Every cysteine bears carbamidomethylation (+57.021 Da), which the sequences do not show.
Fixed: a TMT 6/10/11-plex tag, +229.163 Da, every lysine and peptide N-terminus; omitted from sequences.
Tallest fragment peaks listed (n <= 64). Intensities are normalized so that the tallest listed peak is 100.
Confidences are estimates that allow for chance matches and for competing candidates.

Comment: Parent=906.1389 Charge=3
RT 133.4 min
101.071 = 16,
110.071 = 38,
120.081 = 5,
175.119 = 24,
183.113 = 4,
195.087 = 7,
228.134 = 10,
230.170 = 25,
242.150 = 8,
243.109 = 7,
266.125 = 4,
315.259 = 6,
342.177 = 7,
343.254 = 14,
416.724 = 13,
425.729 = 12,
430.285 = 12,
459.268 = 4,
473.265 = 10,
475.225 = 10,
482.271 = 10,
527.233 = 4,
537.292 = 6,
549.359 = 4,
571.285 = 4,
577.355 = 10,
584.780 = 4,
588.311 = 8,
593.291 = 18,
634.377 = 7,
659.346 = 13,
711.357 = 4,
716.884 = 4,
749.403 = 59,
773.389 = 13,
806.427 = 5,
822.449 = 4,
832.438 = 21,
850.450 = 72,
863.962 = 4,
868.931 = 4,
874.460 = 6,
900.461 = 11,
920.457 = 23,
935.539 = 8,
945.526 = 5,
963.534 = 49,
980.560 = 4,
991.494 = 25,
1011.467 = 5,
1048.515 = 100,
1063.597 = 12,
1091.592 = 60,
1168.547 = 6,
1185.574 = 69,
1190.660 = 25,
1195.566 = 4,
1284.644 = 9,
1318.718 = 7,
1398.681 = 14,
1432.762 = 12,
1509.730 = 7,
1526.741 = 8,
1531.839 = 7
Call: LSFGDTLQVQNVHGAFNALGGADR
Estimated confidence: near certain, 99%
Modified residues: only the fixed ones; Chemical formula: C116[13C]4H187N34[15N]O37; Monoisotopic mass: 2715.3932 Da; Precursor error: +0.6 ppm; Share of listed intensity explained: 89%; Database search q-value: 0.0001; Species: Felis catus; Neutral mass: 2715.395 Da; Residues whose order the peaks leave open: G20-D23
Ion assignments:
101.071: imm Q
110.071: imm H
120.081: imm F
175.119: y1
195.087: internal-HG
228.134: internal-QV
230.170: intact tag
242.150: internal-LQ
243.109: internal-QN
266.125: internal-HGA
315.259: a1
342.177: internal-VQN
343.254: b1
430.285: b2
475.225: y5
549.359: a3
571.285: y6-NH3
577.355: b3
584.780: y12-NH3²⁺
588.311: y6
593.291: y12²⁺
634.377: b4
659.346: y7
749.403: b5
773.389: y8
832.438: b6-H2O
850.450: b6
868.931: y17-NH3²⁺
900.461: precursor-NH3³⁺
920.457: y9
935.539: a7
945.526: b7-H2O
963.534: b7
991.494: y10
1048.515: y11
1063.597: a8
1091.592: b8
1168.547: y12-NH3
1185.574: y12
1190.660: b9
1284.644: y13
1318.718: b10
1398.681: y14
1432.762: b11
1509.730: y15-NH3
1526.741: y15
1531.839: b12

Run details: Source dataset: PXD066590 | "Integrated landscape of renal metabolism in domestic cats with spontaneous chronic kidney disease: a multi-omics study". The sample analysed here came from Felis catus. The sample: material: kidney medulla. The peptides come from proteins digested with trypsin. Data were collected on Orbitrap Fusion Lumos.